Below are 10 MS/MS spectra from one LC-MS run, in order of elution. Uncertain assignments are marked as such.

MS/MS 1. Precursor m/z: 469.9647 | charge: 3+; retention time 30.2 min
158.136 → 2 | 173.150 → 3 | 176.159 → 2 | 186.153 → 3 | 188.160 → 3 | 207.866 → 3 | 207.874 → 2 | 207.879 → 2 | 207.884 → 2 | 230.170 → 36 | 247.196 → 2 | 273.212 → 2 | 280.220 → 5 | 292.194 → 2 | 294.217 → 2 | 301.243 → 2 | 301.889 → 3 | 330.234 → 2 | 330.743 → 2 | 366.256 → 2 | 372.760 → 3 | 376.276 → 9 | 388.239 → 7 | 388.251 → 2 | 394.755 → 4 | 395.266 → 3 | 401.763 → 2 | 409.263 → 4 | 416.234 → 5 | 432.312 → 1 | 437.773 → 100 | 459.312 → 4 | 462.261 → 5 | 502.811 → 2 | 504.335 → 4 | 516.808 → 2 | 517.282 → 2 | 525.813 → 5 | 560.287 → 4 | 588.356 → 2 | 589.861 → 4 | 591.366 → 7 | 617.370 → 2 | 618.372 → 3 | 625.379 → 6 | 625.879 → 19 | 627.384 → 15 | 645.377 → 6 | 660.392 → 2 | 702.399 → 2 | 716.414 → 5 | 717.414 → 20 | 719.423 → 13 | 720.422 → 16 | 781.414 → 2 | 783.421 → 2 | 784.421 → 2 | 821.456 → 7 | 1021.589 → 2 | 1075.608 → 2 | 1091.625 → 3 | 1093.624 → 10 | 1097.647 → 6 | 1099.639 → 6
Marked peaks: y1 (376.28), y4 (591.37), y6 (821.46), b1++ (294.22), b3++ (409.26), b4++ (437.77), b6++ (516.81), cleaved tag (230.17)
Putative peptide: [TMT6plex]-K[TMT6plex]ETGSAK[TMT6plex]
Confidence: 0.65
Lower-ranked matches: anything else (0.35)

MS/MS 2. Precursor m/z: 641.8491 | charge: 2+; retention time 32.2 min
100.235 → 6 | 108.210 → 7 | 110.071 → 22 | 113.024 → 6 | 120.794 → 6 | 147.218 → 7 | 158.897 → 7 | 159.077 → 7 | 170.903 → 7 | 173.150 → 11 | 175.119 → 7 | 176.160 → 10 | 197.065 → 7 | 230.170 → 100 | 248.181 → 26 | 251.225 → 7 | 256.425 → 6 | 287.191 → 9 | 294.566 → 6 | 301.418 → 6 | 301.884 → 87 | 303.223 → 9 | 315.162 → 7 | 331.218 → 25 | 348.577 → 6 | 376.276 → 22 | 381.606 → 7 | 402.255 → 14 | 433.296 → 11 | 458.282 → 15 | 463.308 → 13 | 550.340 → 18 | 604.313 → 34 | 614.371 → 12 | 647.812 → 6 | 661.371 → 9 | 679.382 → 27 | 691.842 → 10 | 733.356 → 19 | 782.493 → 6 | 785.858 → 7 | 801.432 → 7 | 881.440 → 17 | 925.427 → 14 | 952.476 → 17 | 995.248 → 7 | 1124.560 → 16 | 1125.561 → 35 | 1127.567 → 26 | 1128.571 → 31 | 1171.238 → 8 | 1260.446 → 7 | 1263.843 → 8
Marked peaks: y1 (376.28), y2 (463.31), y3 (550.34), y4 (679.38), y6 (881.44), y7 (952.48), b1 (331.22), b2 (402.26), b4 (604.31), b5 (733.36), y4-H2O (661.37), a1 (303.22), cleaved tag (230.17)
Putative peptide: [TMT6plex]-TASDESSK[TMT6plex]
Confidence: 0.99
Lower-ranked matches: none
Chemical formula: C47[13C]8H93N11[15N]2O21; Calculated mass: 1281.6818 Da; Cleavages seen: 6 of 7; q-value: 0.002; Protein's organism: Mus musculus

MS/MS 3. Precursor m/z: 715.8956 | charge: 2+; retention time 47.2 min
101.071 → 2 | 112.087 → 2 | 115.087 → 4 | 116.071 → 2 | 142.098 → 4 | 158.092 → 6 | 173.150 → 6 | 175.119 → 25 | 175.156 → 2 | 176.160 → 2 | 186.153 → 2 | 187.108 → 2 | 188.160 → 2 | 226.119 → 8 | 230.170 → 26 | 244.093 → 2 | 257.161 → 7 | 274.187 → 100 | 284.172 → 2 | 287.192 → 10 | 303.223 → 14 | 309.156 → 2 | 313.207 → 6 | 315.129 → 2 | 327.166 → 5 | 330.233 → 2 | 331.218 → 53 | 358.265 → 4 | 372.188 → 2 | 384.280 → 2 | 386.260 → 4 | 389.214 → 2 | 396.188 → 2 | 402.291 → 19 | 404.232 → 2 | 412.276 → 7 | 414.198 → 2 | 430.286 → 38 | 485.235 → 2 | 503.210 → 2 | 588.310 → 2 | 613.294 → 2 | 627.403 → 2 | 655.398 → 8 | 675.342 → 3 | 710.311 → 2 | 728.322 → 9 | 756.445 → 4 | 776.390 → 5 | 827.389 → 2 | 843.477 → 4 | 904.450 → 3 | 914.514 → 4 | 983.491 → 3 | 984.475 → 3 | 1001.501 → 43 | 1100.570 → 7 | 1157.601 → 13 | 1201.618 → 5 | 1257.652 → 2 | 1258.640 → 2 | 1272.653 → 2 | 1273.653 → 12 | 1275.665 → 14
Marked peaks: y1 (175.12), y2 (274.19), y3 (389.21), y5 (588.31), y6 (675.34), y7 (776.39), y8 (904.45), y9 (1001.50), y10 (1100.57), b1 (331.22), b2 (430.29), b4 (655.40), b5 (756.45), b6 (843.48), b7 (914.51), b9 (1157.60), y1-NH3 (158.09), y2-NH3 (257.16), y3-NH3 (372.19), y9-H2O (983.49), y9-NH3 (984.48), b2-H2O (412.28), a1 (303.22), a2 (402.29), a4 (627.40), internal-PQ (226.12), internal-QD (244.09), internal-PQT-H2O (309.16), internal-AQD (315.13), internal-PQT (327.17), internal-PQTS (414.20), internal-PQTSA (485.24), internal-PQTSAQ (613.29), immonium Q (101.07), immonium R-NH3 (112.09), cleaved tag (230.17)
Putative peptide: [TMT6plex]-TVPQTSAQDVR
Confidence: 0.99
Lower-ranked matches: none
Chemical formula: C57[13C]4H104N17[15N]O21; Calculated mass: 1429.7728 Da; Cleavages seen: 10 of 10; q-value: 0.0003; Protein's organism: Mus musculus

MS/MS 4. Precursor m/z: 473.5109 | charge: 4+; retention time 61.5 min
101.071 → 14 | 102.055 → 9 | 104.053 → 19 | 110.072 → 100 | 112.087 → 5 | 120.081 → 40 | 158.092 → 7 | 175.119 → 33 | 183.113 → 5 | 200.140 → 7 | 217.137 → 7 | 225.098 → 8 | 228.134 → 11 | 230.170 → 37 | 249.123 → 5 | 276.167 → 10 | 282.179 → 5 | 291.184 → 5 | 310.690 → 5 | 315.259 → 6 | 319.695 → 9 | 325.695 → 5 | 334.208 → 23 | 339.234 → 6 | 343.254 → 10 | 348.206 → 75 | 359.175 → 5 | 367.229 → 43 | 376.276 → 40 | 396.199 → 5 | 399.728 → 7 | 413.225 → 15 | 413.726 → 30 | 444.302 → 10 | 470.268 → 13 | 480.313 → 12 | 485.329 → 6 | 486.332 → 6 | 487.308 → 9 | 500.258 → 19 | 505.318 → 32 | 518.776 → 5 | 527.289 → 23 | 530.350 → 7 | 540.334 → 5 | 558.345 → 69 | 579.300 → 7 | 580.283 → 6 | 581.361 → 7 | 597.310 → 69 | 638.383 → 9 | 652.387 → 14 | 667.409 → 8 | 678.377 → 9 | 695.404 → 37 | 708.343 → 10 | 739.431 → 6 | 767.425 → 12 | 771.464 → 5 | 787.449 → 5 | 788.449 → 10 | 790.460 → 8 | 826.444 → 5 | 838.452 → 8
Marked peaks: y1 (175.12), y2 (276.17), y3 (413.23), y4 (500.26), y5 (597.31), y7 (838.45), b1 (343.25), b2 (444.30), b3 (558.35), b4 (695.40), b4++ (348.21), b5 (826.44), b5++ (413.73), b6++ (470.27), b7++ (527.29), y1-NH3 (158.09), y3-NH3 (396.20), y5-H2O (579.30), y5-NH3 (580.28), y6-NH3 (708.34), b3-H2O (540.33), b4-NH3 (678.38), b7-NH3++ (518.78), a1 (315.26), a3 (530.35), a4 (667.41), internal-IN-CO (200.14), internal-SH (225.10), internal-IN (228.13), internal-MIN (359.18), immonium Q (101.07), immonium M (104.05), immonium H (110.07), immonium R-NH3 (112.09), cleaved tag (230.17)
Putative peptide: [TMT6plex]-LTNHMINLQPSHTR
Confidence: 0.99
Lower-ranked matches: none
Chemical formula: C78[13C]4H136N25[15N]O23S; Calculated mass: 1890.0097 Da; Cleavages seen: 12 of 13; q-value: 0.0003
Probable co-eluting peptide: [TMT6plex]-HLTGEFEK[TMT6plex], 3+, precursor 473.61. Ions: y1 (376.28), b2 (480.31), y2 (505.32), b3 (581.36), b4 (638.38), y3 (652.39), b5 (767.43)

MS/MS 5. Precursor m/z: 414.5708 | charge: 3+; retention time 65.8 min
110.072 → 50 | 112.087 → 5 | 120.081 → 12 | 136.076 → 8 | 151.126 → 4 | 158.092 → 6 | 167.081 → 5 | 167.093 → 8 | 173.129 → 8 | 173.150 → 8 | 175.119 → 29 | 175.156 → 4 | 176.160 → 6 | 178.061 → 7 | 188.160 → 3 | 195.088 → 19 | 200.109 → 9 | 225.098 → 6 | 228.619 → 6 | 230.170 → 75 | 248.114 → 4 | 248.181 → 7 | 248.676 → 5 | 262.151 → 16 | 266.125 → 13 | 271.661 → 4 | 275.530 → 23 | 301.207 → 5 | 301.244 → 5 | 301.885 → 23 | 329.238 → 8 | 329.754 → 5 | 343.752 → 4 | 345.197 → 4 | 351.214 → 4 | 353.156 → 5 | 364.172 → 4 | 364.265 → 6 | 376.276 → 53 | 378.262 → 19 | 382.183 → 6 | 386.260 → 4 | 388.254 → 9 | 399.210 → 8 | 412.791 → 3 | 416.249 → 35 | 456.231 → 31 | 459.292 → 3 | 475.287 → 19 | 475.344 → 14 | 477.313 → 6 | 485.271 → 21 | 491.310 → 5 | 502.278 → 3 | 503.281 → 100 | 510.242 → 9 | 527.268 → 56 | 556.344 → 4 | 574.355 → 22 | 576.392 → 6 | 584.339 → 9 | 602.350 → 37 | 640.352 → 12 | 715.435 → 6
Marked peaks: y1 (175.12), y2 (262.15), y3 (399.21), y3++ (200.11), y4 (456.23), y4++ (228.62), y5 (527.27), y6 (640.35), b1 (416.25), b2 (503.28), b3 (602.35), b4 (715.44), y1-NH3 (158.09), y3-NH3 (382.18), y5-NH3 (510.24), b2-H2O (485.27), b3-H2O (584.34), a1 (388.25), a2 (475.29), a3 (574.36), internal-GH-CO (167.09), internal-GH (195.09), internal-HS (225.10), internal-AGH (266.13), internal-AGHS (353.16), immonium H (110.07), immonium R-NH3 (112.09), cleaved tag (230.17)
Putative peptide: [TMT6plex]-WSVLAGHSR
Confidence: 0.99
Lower-ranked matches: none
Chemical formula: C53[13C]4H89N16[15N]O14; Calculated mass: 1240.6879 Da; Cleavages seen: 8 of 8; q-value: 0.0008; Protein's organism: Mus musculus

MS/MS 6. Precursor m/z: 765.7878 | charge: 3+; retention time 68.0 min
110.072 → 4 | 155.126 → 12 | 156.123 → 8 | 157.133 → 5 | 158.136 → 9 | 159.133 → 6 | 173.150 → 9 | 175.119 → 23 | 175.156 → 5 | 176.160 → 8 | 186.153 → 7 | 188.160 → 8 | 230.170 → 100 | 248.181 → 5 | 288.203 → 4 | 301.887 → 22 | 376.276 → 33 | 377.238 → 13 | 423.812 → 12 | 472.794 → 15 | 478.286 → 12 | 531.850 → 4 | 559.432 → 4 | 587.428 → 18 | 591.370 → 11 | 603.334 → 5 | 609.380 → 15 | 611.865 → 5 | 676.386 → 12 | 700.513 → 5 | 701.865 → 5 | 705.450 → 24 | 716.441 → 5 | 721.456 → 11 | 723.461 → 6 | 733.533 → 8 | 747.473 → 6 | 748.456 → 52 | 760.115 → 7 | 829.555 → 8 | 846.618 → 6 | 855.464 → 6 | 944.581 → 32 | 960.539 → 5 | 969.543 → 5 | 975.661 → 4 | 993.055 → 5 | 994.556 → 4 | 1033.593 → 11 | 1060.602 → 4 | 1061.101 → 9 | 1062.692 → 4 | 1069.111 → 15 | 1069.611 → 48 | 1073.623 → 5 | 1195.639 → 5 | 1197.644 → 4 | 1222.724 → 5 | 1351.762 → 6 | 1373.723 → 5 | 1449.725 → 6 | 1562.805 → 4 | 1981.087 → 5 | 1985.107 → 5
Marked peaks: y1 (376.28), y2 (733.53), y3 (846.62), y3++ (423.81), y4 (975.66), y5 (1062.69), y5++ (531.85), y6 (1222.72), y6++ (611.87), y7 (1351.76), y7++ (676.39), b1 (587.43), b2 (700.51), b3 (829.56), b4 (944.58), b4++ (472.79), b5 (1073.62), b8 (1449.73), b9 (1562.81), b10++ (960.54), a1 (559.43), precursor-NH3+++ (760.12), cleaved tag (230.17)
Putative peptide: [TMT6plex]-K[TMT6plex]LEDEC[Carbamidomethyl]SELK[TMT6plex]K[TMT6plex]
Confidence: 0.99
Lower-ranked matches: none
Chemical formula: C89[13C]16H179N19[15N]4O30S; Calculated mass: 2294.3327 Da; Cleavages seen: 10 of 10; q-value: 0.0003

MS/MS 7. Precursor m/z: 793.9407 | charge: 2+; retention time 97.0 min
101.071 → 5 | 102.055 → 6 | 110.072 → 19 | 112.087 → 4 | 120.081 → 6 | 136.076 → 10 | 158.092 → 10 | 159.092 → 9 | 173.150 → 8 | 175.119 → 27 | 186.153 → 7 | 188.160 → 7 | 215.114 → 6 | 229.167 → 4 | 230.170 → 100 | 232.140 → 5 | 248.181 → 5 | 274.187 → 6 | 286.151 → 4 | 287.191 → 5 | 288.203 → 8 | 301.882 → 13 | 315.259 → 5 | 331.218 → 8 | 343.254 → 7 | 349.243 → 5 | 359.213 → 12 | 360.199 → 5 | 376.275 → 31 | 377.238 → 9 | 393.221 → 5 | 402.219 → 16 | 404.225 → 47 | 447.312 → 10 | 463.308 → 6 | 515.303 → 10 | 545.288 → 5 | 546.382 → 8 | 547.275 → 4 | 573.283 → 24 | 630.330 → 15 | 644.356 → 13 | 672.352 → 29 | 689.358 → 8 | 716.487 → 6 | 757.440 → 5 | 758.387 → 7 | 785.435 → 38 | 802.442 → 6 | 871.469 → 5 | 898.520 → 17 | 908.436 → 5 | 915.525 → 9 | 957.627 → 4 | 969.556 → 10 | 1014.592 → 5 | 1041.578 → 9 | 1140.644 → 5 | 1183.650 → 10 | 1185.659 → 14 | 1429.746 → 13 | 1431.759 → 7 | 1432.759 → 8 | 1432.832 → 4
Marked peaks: y1 (175.12), y2 (232.14), y4 (404.23), y7 (689.36), y8 (802.44), y9 (915.53), y10 (1014.59), y12 (1185.66), b1 (287.19), b2 (402.22), b4 (573.28), b5 (672.35), b6 (785.44), b7 (898.52), b8 (969.56), b10 (1183.65), y1-NH3 (158.09), y2-NH3 (215.11), y3-NH3 (286.15), a4 (545.29), a5 (644.36), a6 (757.44), immonium R-NH3 (112.09), cleaved tag (230.17)
Putative peptide: [TMT6plex]-GDGNVLIAVDTAGR
Confidence: 0.99
Lower-ranked matches: none
Chemical formula: C64[13C]4H116N19[15N]O23; Calculated mass: 1585.8627 Da; Cleavages seen: 10 of 13; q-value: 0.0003; Protein's organism: Mus musculus

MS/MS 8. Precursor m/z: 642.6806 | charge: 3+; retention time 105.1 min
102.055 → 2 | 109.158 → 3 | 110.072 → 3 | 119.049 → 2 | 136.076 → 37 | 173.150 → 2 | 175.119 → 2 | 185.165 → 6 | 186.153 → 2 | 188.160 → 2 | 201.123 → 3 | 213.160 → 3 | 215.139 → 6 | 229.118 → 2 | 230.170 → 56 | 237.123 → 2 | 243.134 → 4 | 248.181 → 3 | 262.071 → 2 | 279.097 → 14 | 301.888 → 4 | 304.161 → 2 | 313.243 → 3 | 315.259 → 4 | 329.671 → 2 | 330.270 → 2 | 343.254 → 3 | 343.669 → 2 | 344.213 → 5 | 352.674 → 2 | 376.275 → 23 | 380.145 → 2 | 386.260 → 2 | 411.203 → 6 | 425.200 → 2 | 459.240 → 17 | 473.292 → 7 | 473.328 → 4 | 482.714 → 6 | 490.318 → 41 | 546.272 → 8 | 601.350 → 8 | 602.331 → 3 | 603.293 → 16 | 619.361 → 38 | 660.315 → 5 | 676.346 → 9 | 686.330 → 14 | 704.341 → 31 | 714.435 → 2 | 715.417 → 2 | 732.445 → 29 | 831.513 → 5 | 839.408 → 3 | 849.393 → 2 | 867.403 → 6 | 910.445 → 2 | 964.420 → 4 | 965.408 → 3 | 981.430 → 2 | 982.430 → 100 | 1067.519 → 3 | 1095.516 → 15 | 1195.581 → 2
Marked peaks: y1 (376.28), y2 (490.32), y3 (619.36), y4 (732.45), y5 (831.51), b1 (344.21), b2 (459.24), b3 (546.27), b4 (603.29), b5 (704.34), b6 (867.40), b7 (982.43), b8 (1095.52), y2-NH3 (473.29), y3-H2O (601.35), y3-NH3 (602.33), y4-H2O (714.44), y4-NH3 (715.42), b5-H2O (686.33), b6-H2O (849.39), b7-H2O (964.42), b7-NH3 (965.41), a5 (676.35), a6 (839.41), a8 (1067.52), internal-LV-CO (185.17), internal-DL-CO (201.12), internal-LV (213.16), internal-LE-CO (215.14), internal-DL (229.12), internal-LE (243.13), internal-YD (279.10), internal-TYD (380.15), immonium E (102.06), immonium Y (136.08), cleaved tag (230.17)
Putative peptide: [TMT6plex]-NDSGTYDLVLENK[TMT6plex]
Confidence: 0.99
Lower-ranked matches: none
Chemical formula: C78[13C]8H138N18[15N]2O29; Calculated mass: 1925.0148 Da; Cleavages seen: 12 of 12; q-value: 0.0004; Protein's organism: Mus musculus

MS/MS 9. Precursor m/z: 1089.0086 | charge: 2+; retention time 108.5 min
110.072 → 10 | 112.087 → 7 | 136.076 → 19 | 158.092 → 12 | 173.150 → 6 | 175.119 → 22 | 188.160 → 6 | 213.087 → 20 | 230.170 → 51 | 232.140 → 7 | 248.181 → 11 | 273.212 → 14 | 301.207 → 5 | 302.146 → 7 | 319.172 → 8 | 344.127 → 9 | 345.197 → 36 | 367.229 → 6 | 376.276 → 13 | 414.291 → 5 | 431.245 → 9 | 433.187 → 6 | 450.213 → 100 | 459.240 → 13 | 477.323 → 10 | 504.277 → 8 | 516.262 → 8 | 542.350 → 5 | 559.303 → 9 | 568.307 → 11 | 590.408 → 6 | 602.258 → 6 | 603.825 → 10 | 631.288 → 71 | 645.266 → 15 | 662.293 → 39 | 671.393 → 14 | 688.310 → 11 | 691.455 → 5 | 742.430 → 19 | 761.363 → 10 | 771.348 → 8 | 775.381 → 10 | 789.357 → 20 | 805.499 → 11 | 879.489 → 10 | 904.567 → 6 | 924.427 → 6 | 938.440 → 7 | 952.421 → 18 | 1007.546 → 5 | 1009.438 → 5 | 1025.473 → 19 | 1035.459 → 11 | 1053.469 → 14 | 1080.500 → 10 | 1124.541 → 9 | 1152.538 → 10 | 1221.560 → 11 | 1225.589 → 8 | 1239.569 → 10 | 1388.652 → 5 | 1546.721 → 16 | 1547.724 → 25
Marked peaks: y1 (175.12), y2 (232.14), y3 (319.17), y4 (450.21), y6 (662.29), y7 (775.38), y8 (938.44), y9 (1025.47), y10 (1124.54), y11 (1225.59), y12 (1388.65), y14 (1546.72), b1 (345.20), b2 (459.24), b3 (516.26), b4 (631.29), b5 (688.31), b6 (789.36), b7 (952.42), b8 (1053.47), b9 (1152.54), b10 (1239.57), y1-NH3 (158.09), y3-NH3 (302.15), y4-NH3 (433.19), y6-NH3 (645.27), b6-H2O (771.35), b8-H2O (1035.46), b10-H2O (1221.56), a2 (431.25), a6 (761.36), a7 (924.43), precursor-NH3++ (1080.50), internal-PD (213.09), internal-PDM (344.13), immonium R-NH3 (112.09), immonium Y (136.08), cleaved tag (230.17), y14 13C (1547.72)
Putative peptide: [TMT6plex]-DNGDGTYTVSYLPDMSGR
Confidence: 0.99
Lower-ranked matches: none
Chemical formula: C89[13C]4H142N23[15N]O34S; Calculated mass: 2175.9946 Da; Cleavages seen: 16 of 17; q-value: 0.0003; Protein's organism: Mus musculus

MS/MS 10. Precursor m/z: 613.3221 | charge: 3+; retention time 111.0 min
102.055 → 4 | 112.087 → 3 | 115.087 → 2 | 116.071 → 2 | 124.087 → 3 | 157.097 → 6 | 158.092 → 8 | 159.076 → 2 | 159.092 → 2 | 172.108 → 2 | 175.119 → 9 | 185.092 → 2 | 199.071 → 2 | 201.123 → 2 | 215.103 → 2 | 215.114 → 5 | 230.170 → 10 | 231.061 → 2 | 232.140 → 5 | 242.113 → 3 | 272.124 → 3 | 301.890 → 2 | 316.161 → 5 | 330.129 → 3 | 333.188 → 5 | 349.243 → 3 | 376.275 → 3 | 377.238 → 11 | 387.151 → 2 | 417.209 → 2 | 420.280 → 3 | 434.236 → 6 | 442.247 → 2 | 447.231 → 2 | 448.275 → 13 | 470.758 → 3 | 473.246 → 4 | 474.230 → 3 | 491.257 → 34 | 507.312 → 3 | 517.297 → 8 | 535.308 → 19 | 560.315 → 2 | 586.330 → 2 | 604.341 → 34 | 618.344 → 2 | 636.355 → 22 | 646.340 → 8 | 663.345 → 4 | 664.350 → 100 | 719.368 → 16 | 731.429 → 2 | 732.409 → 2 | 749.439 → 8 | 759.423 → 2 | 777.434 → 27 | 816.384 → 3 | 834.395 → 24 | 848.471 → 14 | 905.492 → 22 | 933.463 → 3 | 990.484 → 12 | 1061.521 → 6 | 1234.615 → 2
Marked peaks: y1 (175.12), y2 (232.14), y3 (333.19), y4 (434.24), y5 (491.26), y6 (604.34), y7 (719.37), y8 (834.40), y9 (933.46), y10 (990.48), y11 (1061.52), b1 (377.24), b2 (448.28), b3 (535.31), b4 (664.35), b5 (777.43), b6 (848.47), b7 (905.49), b10 (1234.62), y1-NH3 (158.09), y2-NH3 (215.11), y3-NH3 (316.16), y4-NH3 (417.21), y5-H2O (473.25), y5-NH3 (474.23), y6-H2O (586.33), y8-H2O (816.38), b3-H2O (517.30), b4-H2O (646.34), b5-H2O (759.42), a1 (349.24), a2 (420.28), a3 (507.31), a4 (636.36), a5 (749.44), internal-GV (157.10), internal-AS (159.08), internal-VD (215.10), internal-DD (231.06), internal-GVD (272.12), internal-VDD (330.13), internal-GVDD (387.15), immonium E (102.06), immonium R-NH3 (112.09), cleaved tag (230.17)
Putative peptide: [TMT6plex]-FASEIAGVDDLGTTGR
Confidence: 0.99
Lower-ranked matches: none
Chemical formula: C76[13C]4H129N20[15N]O28; Calculated mass: 1836.9420 Da; Cleavages seen: 15 of 15; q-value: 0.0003; Protein's organism: Mus musculus

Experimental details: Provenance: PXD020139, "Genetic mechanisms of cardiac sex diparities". The specimen is from Mus musculus. The study examines sex differences in mouse heart proteomes across the genetically diverse Collaborative Cross founder strains, in four core genotypes mice separating hormonal from chromosomal effects, and in embryonic day 9.5 hearts. Adult hearts were quantified with TMT 10-plex sets mixing sexes and strains or genotypes; embryonic hearts were analysed label-free. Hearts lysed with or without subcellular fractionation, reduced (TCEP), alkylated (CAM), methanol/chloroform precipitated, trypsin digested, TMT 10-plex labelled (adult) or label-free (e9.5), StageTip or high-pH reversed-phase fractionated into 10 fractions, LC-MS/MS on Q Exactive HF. Conditions of this sample: material: heart; mixed conditions: sexes and strains or genotypes in one TMT set; fraction: 3. The proteins were cleaved with trypsin. Acquisition: HCD on Q Exactive HF.